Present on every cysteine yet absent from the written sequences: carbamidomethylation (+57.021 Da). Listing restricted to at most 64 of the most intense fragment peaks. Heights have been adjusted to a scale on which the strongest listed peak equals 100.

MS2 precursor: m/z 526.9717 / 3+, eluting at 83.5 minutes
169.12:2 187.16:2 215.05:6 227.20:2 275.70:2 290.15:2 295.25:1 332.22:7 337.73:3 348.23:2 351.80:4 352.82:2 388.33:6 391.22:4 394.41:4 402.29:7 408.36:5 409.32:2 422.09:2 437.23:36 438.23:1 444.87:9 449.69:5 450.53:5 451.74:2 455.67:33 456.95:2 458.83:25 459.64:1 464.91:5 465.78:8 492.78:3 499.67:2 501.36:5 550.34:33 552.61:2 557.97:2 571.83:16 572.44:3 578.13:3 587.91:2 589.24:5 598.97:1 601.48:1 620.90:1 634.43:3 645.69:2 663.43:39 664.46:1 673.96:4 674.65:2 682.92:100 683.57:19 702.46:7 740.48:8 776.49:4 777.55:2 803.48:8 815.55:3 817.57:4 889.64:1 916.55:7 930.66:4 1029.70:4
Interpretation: VDPLHQLILLFS(fo)R - probable, 90%
Molecular formula: C74H119N19O19
Monoisotopic mass: 1577.8930 Da
Precursor mass error: +0.2 ppm
Share of listed intensity explained: 69%
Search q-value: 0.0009
Order taken from the database: L4-L7, F11-R13
Explained peaks: [(437.23, "y3 +FS(fo)R"), (550.34, "y4 +L"), (663.43, "y5 +L"), (332.22, "y5(2+)"), (776.49, "y6 +I"), (634.43, "y10(2+)"), (682.92, "y11(2+) +P"), (455.67, "y11(3+)"), (740.48, "y12(2+) +D"), (215.05, "b2 +VD"), (803.48, "b7"), (402.29, "b7(2+)"), (916.55, "b8 +I"), (458.83, "b8(2+)"), (1029.70, "b9 +L"), (571.83, "b10(2+) +L"), (673.96, "y11-18(2+)"), (438.23, "y3+i"), (664.46, "y5+i"), (777.55, "y6+i")]

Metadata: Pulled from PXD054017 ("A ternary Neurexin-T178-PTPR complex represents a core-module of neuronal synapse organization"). Organisms in this study: Mus musculus and Rattus norvegicus. Recorded for this sample: material: brain membrane fraction; treatment: affinity purification with anti-GBRG2; method: Orbitrap Elite, CID top10. Proteins were proteolysed with trypsin. Low-resolution MS/MS; allow 0.5 m/z on fragment masses.